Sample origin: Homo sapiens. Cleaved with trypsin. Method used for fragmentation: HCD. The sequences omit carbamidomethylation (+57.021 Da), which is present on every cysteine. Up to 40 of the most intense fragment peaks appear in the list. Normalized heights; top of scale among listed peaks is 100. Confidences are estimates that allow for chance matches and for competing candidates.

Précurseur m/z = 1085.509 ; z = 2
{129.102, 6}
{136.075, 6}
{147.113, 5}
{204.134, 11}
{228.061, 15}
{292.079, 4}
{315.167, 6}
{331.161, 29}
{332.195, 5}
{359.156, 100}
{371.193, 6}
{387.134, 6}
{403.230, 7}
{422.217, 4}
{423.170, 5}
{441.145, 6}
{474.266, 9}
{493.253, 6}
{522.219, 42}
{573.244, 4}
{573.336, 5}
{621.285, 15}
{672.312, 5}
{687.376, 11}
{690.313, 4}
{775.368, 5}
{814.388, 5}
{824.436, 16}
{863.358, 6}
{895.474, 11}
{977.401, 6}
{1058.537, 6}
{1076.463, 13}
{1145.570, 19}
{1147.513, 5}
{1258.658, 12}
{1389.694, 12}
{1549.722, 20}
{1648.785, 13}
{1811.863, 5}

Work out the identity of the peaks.
y1 at 147.113 | y2 at 204.134 | y3 at 332.195 | y4 at 403.230 | y5 at 474.266 | y6 at 573.336 | y7 at 687.376 | y8 at 824.436 | y9 at 895.474 | y10 at 1058.537 | y11 at 1145.570 | y12 at 1258.658 | y13 at 1389.694 | y14 at 1549.722 | y14 2+ at 775.368 | y15 at 1648.785 | y16 at 1811.863 | b3 at 359.156 | b4 at 522.219 | b5 at 621.285 | y1-H2O at 129.102 | y3-NH3 at 315.167 | b2-H2O at 228.061 | a3 at 331.161 | CM internal at 292.079 | AHNV internal at 422.217 | YVC internal at 423.170 | immonium Y at 136.075

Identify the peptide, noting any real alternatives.
[+43.0058]-SDIYVCMISYAHNVAAQGK
Posterior probability: 99%

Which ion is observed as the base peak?
mz=359.156; ion=b3; description=the first 3 residues (SDI), charge 1+

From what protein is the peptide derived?
Rab GDP dissociation inhibitor alpha (GDI1, P31150), residues 330 to 348.

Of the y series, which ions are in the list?
y1, y2, y3, y4, y5, y6, y7, y8, y9, y10, y11, y12, y13, y14, y15 and y16.

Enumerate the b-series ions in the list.
b3, b4 and b5.